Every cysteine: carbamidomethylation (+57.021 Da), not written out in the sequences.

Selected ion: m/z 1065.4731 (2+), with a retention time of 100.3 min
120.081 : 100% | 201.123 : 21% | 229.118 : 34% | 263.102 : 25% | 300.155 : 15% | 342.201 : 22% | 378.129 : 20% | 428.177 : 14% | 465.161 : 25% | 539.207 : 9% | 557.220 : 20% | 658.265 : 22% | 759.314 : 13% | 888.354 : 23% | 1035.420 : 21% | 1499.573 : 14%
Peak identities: 428.177 b(4) | 557.220 b(5) +E | 658.265 b(6) +T | 759.314 b(7) +T | 888.354 b(8) +E | 1035.420 b(9) +F | 1499.573 b(13) | 201.123 y(2)-18 | 539.207 b(5)-18 | 229.118 DL internal | 263.102 DF internal | 300.155 LDA internal | 342.201 DLL internal | 378.129 DFD internal | 465.161 SDFD internal | 120.081 imm(F)
Sequences that fit:
1. DPNTETTEFSDFDLLDALS - 90%
PTMs: none
Formula: C92H136N20O38
Monoisotopic mass: 2128.9324 Da
Precursor error: -0.4 ppm
Bonds covered: 7 of 18
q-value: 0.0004
Protein: Kininogen-1 (Kng1, O08677)
Protein positions: 643-661
Taxon: Mus musculus
Measured neutral mass: 2128.932 Da
Order taken from the database: D1-T4, S10-D13, L14-S19

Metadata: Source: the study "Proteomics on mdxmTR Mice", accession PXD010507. The origin of the sample is Mus musculus. Sample details: strain: mdxmTR; material: skeletal muscle. Proteins were proteolysed with trypsin. Measured on Q Exactive.